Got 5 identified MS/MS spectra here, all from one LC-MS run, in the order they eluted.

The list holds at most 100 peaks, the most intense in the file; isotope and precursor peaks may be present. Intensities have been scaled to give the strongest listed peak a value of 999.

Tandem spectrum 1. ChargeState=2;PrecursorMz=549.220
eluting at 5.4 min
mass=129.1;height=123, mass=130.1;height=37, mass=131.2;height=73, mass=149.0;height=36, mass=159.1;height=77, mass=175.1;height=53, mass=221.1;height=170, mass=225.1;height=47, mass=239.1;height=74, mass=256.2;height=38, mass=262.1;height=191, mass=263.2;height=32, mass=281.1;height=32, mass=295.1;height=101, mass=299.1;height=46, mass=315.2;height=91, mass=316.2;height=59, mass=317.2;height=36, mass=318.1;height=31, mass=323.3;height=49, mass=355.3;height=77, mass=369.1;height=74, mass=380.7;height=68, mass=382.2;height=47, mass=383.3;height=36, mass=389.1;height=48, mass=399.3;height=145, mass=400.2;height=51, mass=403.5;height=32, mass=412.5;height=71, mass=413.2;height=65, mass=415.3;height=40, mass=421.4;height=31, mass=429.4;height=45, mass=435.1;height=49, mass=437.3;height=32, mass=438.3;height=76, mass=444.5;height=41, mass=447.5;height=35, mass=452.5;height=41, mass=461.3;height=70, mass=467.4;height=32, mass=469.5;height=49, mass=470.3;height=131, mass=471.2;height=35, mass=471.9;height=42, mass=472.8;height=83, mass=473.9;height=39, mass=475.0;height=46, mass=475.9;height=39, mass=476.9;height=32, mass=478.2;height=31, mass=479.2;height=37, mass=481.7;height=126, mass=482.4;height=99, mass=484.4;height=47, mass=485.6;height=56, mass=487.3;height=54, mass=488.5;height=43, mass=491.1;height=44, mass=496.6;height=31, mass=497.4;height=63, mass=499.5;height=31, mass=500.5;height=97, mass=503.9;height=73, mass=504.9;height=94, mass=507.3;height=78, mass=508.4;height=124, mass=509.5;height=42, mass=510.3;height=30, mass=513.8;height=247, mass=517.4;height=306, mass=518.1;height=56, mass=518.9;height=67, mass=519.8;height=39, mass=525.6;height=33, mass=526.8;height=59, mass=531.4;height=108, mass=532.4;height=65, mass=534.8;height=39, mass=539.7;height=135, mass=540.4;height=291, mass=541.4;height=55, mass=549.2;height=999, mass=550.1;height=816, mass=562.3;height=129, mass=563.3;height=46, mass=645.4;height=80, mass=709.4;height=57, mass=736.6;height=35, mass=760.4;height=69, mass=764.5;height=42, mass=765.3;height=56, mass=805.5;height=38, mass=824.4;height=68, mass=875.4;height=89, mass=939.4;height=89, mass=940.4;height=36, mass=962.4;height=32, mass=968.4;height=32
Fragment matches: a2 at 131.2, b2 at 159.1, y1 at 175.1, b3-H2O at 256.2, y2 at 262.1, b4 at 389.1, y3 at 399.3, y3 iso1 at 400.2, y7^2 at 470.3, y8^2 at 513.8, precursor-H2O^2 at 540.4, y4 at 562.3, y4 iso1 at 563.3, y5 at 709.4, y6 at 824.4, y7 at 939.4, y7 iso1 at 940.4
Peptide candidates:
1) ASN[Deamidated]DM[Oxidation]YHSR (99%)
Modified residues: deamidation on N3 and oxidation on M5
Theoretical neutral mass: 1096.4244 Da
Explained intensity: 21%

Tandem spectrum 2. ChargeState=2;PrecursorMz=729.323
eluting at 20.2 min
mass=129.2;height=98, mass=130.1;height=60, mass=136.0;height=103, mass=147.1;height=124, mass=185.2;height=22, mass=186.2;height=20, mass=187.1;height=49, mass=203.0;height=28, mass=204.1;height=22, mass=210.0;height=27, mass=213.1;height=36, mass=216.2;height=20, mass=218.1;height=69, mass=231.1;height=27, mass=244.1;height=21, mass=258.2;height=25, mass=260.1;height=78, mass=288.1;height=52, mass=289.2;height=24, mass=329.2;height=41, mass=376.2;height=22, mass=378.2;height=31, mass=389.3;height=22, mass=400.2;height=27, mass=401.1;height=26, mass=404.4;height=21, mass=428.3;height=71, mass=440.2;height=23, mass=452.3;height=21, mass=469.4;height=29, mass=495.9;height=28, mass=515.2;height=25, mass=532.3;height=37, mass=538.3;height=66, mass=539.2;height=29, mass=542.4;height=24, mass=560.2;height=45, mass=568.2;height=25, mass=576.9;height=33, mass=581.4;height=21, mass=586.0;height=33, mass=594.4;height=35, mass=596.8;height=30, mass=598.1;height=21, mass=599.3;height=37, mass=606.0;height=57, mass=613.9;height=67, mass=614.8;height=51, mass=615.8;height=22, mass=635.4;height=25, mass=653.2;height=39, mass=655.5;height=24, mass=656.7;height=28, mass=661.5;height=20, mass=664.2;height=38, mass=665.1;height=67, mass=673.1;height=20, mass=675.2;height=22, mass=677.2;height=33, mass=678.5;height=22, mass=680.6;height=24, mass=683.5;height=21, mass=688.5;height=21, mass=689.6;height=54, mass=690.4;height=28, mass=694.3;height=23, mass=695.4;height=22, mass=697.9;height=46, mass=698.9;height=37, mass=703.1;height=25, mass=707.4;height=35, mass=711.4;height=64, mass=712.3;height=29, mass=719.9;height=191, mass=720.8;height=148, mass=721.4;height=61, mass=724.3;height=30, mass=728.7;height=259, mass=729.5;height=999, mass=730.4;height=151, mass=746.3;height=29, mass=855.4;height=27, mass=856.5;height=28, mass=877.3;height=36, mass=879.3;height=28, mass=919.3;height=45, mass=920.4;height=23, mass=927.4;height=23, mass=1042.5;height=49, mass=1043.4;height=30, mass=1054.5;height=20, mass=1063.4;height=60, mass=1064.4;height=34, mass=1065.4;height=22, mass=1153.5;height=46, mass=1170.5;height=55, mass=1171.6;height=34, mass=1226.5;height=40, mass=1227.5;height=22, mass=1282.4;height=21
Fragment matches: y1-H2O at 129.2, Imm-Y at 136.0, y1 at 147.1, y2 at 218.1, a2 at 260.1, b2 at 288.1, y3 at 289.2, y5 at 532.3, y6 at 695.4, precursor-H2O^2 at 719.9, y8 at 927.4, y9 at 1042.5, y9 iso1 at 1043.4, y10-NH3 at 1153.5, y10 at 1170.5, y10 iso1 at 1171.6
Peptide candidates:
1) TWQDCEYKDAAK (99%)
Modified residues: none
Theoretical neutral mass: 1456.6293 Da
Explained intensity: 20%

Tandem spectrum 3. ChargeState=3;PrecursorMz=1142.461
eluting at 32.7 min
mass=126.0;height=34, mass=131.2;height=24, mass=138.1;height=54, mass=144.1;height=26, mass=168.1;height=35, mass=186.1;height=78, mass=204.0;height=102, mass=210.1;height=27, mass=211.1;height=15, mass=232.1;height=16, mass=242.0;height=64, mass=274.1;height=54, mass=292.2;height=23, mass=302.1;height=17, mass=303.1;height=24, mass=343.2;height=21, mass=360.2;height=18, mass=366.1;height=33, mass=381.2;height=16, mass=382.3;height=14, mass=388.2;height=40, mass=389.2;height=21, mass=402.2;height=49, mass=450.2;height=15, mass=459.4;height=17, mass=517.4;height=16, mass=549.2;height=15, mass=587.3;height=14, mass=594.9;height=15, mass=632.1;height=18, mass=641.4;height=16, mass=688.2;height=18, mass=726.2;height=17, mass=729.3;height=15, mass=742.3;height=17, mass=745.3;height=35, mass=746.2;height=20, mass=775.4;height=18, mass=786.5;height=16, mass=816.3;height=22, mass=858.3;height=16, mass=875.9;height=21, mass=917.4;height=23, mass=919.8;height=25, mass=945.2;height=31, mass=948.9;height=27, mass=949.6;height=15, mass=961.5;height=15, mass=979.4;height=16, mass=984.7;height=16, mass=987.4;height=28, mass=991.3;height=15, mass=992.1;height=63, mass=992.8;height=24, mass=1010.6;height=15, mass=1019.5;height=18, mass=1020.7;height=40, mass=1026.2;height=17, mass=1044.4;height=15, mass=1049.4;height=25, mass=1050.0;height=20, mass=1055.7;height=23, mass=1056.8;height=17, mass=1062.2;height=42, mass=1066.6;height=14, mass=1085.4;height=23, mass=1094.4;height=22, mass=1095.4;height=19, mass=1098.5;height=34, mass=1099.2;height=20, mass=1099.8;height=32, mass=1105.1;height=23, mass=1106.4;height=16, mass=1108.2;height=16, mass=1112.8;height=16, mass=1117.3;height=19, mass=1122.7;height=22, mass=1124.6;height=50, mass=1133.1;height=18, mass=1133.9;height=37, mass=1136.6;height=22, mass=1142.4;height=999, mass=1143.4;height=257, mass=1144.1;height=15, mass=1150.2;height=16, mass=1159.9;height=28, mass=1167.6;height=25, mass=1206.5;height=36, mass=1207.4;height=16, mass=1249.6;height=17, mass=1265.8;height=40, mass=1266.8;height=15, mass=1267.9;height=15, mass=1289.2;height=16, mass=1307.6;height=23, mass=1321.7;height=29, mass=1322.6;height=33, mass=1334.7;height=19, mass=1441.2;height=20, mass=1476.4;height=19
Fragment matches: y2^2 at 168.1, b2 at 242.0, b3 at 402.2, y3 at 450.2, y8^2 at 459.4, y4 at 587.3, y5 at 688.2, y6 at 745.3, y6 iso1 at 746.2, y13^2 at 775.4, y7 at 816.3, y8 at 917.4, y15^2 at 919.8, y17^2 at 1026.2, y18^2 at 1094.4, y10 at 1206.5, y10 iso1 at 1207.4, y11 at 1321.7, y24^2 at 1441.2
Peptide candidates:
1) IQC[Carbamidomethyl]AAGYEQSEHNVC[Carbamidomethyl]QDIDEC[Carbamidomethyl]TAGTHN[Deamidated]C[Carbamidomethyl]R picked at isotope +1 (90%)
Modified residues: carbamidomethylation on C3, carbamidomethylation on C15, carbamidomethylation on C21, deamidation on N27 and carbamidomethylation on C28
Theoretical neutral mass: 3423.3609 Da
Explained intensity: 13%

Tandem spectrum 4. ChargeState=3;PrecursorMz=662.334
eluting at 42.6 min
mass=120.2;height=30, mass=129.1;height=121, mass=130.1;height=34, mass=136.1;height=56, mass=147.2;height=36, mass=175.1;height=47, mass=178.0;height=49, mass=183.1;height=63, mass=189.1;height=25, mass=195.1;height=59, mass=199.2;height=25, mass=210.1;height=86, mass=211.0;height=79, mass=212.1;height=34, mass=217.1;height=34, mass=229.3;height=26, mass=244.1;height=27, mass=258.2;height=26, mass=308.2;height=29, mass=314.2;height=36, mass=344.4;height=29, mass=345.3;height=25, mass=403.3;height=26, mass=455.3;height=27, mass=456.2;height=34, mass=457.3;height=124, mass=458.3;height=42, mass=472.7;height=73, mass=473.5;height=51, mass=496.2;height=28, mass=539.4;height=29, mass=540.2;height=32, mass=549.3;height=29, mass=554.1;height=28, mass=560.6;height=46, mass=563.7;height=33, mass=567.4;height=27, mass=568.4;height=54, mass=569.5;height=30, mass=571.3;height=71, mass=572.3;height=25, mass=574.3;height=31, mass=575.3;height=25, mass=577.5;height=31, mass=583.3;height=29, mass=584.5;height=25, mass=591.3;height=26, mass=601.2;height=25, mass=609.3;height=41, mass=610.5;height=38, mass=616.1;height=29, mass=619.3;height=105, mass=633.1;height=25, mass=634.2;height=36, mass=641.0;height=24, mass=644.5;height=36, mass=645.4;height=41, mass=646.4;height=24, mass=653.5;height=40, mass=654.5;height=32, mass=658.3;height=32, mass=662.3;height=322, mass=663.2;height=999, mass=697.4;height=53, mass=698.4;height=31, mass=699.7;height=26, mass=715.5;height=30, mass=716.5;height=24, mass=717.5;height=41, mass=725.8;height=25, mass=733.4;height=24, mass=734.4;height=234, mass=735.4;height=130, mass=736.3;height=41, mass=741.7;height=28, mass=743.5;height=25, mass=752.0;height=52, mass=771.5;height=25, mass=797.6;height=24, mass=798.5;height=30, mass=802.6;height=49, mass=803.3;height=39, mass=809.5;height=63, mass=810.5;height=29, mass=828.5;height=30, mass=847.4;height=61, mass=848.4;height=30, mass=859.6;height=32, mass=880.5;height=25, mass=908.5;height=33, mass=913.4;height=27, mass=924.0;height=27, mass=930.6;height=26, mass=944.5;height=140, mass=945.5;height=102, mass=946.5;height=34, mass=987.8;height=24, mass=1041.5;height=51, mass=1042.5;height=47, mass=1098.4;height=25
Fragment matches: Imm-F at 120.2, Imm-Y at 136.1, y1 at 175.1, b2 at 195.1, b3 at 308.2, b4 at 455.3, y4 at 457.3, y4 iso1 at 458.3, y8^2 at 472.7, b5 at 568.4, y5 at 571.3, y5 iso1 at 572.3, b6 at 697.4, b6 iso1 at 698.4, y6 at 734.4, y6 iso1 at 735.4, y7 at 847.4, y7 iso1 at 848.4, b8 at 913.4, y8 at 944.5, y8 iso1 at 945.5, b9 at 1041.5
Peptide candidates:
1) GHLFLQ[Deamidated]TDQPIYNPGQR (95%)
Modified residues: deamidation on Q6
Theoretical neutral mass: 1983.9803 Da
Explained intensity: 27%

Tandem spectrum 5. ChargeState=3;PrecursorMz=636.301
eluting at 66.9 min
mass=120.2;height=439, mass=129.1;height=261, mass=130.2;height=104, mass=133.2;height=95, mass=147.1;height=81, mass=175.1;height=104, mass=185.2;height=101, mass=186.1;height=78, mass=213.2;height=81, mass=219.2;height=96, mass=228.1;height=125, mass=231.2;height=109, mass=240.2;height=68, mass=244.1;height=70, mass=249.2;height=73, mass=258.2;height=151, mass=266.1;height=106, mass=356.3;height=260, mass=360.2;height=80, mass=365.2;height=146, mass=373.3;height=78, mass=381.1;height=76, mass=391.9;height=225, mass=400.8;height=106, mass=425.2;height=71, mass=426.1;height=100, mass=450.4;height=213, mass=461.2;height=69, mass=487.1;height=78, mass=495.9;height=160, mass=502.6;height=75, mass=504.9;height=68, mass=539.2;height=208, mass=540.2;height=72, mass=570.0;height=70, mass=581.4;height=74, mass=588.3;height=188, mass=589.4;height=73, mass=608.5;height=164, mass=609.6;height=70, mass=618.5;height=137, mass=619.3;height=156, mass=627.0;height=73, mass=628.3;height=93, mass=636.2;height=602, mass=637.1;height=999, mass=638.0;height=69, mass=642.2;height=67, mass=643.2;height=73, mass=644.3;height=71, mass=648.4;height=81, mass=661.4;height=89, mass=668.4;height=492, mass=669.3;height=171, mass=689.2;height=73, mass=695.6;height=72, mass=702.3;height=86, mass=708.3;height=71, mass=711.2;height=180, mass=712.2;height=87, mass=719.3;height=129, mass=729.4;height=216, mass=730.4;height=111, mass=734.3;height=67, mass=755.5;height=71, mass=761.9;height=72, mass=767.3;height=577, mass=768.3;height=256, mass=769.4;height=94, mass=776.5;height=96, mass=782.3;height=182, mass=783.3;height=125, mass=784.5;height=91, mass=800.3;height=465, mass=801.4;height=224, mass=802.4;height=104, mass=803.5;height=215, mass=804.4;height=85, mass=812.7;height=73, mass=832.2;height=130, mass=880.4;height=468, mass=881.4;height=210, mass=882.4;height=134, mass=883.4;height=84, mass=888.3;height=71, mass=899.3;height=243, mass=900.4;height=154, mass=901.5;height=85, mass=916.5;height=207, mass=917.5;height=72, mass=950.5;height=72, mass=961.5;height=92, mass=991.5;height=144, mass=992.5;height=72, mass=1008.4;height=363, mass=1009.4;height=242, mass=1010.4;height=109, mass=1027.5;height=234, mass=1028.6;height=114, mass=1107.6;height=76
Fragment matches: Imm-F at 120.2, y1 at 175.1, b2 at 266.1, b6^2 at 365.2, b3 at 381.1, b7^2 at 400.8, y3 at 425.2, b8^2 at 450.4, y8^2 at 504.9, y4 at 539.2, y4 iso1 at 540.2, b5 at 642.2, y5 at 668.4, y5 iso1 at 669.3, b6-H2O at 711.2, b6 at 729.4, b6 iso1 at 730.4, y6 at 767.3, y6 iso1 at 768.3, b7-H2O at 782.3, b7 at 800.3, b7 iso1 at 801.4, y7 at 880.4, b8 at 899.3, b8 iso1 at 900.4, y8 at 1008.4, y8 iso1 at 1009.4, b9 at 1027.5, b9 iso1 at 1028.6, y9 at 1107.6
Peptide candidates:
1) HQDFNSAVQLVENFCR (99%)
Modified residues: none
Theoretical neutral mass: 1905.8792 Da
Explained intensity: 42%

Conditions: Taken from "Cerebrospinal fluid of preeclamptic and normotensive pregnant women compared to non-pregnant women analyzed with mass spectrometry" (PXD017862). The sample under study is from Homo sapiens. Recorded for this sample: material: cerebrospinal fluid. Proteolysis was carried out with trypsin. MS/MS on Orbitrap Fusion Lumos, fragmentation by HCD. Fragments were measured at unit resolution, so match them within 0.5 m/z.